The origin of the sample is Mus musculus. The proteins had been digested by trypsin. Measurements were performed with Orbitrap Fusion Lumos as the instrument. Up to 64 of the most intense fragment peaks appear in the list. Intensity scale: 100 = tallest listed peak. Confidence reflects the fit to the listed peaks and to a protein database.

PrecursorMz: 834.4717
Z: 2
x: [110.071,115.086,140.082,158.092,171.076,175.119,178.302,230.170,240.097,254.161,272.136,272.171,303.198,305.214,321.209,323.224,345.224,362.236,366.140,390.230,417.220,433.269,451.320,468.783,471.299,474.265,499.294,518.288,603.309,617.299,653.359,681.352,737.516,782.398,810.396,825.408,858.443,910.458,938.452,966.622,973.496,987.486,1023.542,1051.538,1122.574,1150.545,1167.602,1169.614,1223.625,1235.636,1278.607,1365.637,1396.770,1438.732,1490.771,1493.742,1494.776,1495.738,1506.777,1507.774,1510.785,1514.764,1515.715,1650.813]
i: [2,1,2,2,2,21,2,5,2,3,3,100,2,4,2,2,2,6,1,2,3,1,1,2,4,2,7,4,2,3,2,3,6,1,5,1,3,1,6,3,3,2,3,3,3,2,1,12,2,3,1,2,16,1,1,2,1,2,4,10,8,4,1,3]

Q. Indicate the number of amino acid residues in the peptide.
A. 8 residues.

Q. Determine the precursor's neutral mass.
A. 1666.929 Da, the result of (m/z minus 1.00728) times 2.

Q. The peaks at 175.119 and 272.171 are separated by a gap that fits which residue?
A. The spacing of 97.052 matches proline (P), whose residue mass is 97.053.

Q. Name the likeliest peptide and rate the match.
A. [+304.2071]-K[+304.2071]TQWEDPR, 85%; alternatively anything else, 15%

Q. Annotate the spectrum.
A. y1-NH3 (158.092); y1 (175.119); y2-H2O (254.161); y2 (272.171); whole tag (305.214); b1 (737.516); b3 (966.622); b6 (1396.770)

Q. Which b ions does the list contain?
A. b1, b3 and b6.

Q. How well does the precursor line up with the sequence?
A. The mass error is 0.0 ppm, as the calculated m/z is 834.4717.